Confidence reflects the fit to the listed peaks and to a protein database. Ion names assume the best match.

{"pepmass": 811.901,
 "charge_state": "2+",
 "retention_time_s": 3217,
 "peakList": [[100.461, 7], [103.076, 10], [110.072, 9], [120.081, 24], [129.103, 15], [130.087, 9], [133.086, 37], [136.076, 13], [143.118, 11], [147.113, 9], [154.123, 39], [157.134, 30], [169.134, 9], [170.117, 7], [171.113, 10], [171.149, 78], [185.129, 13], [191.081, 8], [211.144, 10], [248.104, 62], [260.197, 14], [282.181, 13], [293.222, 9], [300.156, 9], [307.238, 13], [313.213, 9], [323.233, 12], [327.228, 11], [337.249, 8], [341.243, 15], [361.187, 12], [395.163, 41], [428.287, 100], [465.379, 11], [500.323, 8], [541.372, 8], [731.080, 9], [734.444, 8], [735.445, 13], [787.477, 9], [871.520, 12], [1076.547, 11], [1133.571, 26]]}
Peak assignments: y1 +K (147.113); y2 +L (260.197); y4 +PA (428.287); y5 +I (541.372); y7 +VM[Oxidation] (787.477); y9 +C[Carbamidomethyl]E (1076.547); y10 +G (1133.571); b1 +[Carbamyl]-F (191.081); b2 +G (248.104); b3 +L (361.187); y1-H2O (129.103); y1-NH3 (130.087); IPA internal (282.181); GLE internal (300.156); Imm-F (120.081)
Ranked matches:
#1 [Carbamyl]-FGLEGC[Carbamidomethyl]EVM[Oxidation]IPALK (85%)
Chemical formula: C71H115N17O22S2
Monoisotopic mass: 1621.7844 Da
Matched intensity: 42%
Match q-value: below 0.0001
Taxon: Mus musculus

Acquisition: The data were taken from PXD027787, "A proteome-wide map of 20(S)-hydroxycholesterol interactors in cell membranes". Organism of origin: Mus musculus. Recorded for this sample: strain: NIH3T3; material: cell lysate; extract: biotinylated 20(S)-hydroxycholesterol probe pulldown. Digestion of the proteins employed trypsin. Fragmentation method: HCD.